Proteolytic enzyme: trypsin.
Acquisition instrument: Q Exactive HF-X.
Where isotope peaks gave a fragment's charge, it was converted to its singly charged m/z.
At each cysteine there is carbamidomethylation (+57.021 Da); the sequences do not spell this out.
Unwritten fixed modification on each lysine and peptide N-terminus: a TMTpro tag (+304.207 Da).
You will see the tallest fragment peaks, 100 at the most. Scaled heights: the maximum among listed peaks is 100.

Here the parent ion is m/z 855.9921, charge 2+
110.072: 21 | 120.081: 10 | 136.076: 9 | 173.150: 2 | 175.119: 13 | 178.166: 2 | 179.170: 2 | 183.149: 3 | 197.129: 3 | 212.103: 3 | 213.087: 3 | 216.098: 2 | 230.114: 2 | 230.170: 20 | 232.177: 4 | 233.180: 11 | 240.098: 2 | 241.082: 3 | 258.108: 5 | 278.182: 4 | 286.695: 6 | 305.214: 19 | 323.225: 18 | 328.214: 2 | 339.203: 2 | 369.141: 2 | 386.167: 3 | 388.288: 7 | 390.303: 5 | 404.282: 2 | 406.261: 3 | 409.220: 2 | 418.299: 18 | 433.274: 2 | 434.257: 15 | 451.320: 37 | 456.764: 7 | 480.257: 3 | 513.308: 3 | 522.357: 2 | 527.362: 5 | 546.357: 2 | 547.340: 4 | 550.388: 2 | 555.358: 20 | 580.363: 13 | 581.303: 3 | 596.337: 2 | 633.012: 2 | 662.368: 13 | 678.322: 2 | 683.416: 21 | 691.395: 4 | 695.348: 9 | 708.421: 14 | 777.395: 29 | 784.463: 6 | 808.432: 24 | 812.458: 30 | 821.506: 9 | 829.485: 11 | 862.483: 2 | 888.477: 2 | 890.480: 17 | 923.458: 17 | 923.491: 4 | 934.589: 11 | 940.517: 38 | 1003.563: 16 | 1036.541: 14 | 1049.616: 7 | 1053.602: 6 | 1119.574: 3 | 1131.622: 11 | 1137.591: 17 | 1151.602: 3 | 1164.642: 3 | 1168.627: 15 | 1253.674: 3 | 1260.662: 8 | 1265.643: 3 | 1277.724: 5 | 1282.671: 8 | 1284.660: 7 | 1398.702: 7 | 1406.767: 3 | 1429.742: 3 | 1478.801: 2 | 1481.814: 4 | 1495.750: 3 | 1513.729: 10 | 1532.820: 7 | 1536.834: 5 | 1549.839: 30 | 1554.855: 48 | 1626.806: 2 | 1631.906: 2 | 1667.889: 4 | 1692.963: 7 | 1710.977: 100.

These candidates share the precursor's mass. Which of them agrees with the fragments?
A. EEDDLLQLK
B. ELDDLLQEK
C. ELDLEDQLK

Answer: B, ELDDLLQEK. Matched b and y ion counts: 5 for A, 16 for B and 8 for C.

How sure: very strong
What each peak is:
y1	451.32
y2	580.36
y3	708.42
y4	821.51
y5	934.59
y6	1049.62
y7	1164.64
y8	1277.72
b1	434.26
b2	547.34
b3	662.37
b4	777.40
b5	890.48
b6	1003.56
b7	1131.62
b8	1260.66
y3-NH3	691.40
a1	406.26
a5	862.48
precursor	1710.98
cleaved tag	305.21